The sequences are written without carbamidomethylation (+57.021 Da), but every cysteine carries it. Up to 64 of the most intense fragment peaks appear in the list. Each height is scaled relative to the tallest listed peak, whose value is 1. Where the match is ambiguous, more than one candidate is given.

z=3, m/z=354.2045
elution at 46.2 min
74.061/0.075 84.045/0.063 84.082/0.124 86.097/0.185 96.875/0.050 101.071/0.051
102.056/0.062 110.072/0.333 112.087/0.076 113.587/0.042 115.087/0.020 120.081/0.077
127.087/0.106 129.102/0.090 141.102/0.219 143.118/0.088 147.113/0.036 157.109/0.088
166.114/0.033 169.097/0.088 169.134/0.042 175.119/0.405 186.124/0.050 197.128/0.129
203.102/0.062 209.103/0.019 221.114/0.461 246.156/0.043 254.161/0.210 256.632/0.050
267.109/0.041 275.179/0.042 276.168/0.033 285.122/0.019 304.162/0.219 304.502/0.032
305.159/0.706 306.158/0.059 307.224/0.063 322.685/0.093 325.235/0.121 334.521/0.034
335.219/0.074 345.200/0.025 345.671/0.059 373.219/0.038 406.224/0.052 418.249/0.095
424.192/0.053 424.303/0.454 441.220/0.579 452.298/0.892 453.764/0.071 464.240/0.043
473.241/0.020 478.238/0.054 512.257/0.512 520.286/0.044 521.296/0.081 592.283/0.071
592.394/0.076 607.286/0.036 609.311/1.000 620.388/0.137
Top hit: RPVVPAHER
Reliability: 0.99
PTMs: none; Formula: C46H77N17O12; Mass error: -2.0 ppm; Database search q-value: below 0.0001; Order not fixed by the main ion series: R1-P2
Fragment ions: 84.05 is imm(E-H2O); 102.06 is imm(E); 110.07 is imm(H); 112.09 is imm(R-NH3); 141.10 is int. PA-CO; 157.11 is y1-H2O+; 169.10 is int. PA; 169.13 is int. PV-CO; 175.12 is y1+; 197.13 is int. PV; 209.10 is int. AH; 221.11 is y3++; 254.16 is b2+; 256.63 is y4++; 267.11 is int. HE; 275.18 is b5++; 304.16 is y2+; 305.16 is y5++; 306.16 is int. PAH; 325.24 is a3+; 335.22 is b3-H2O+; 424.19 is y3-NH3+; 424.30 is a4+; 441.22 is y3+; 452.30 is b4+; 512.26 is y4+; 592.28 is y5-NH3+; 592.39 is a6+; 609.31 is y5+; 620.39 is b6+

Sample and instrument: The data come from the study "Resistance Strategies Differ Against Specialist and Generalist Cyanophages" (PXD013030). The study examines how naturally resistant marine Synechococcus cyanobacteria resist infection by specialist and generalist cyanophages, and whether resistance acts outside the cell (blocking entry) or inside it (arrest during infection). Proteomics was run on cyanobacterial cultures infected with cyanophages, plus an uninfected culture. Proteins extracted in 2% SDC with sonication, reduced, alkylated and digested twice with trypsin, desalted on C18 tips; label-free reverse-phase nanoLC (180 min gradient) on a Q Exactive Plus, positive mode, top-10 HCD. Sample details: organism: Synechococcus; treatment: cyanophage infection. Proteins were subjected to digestion with trypsin. Fragmented using HCD.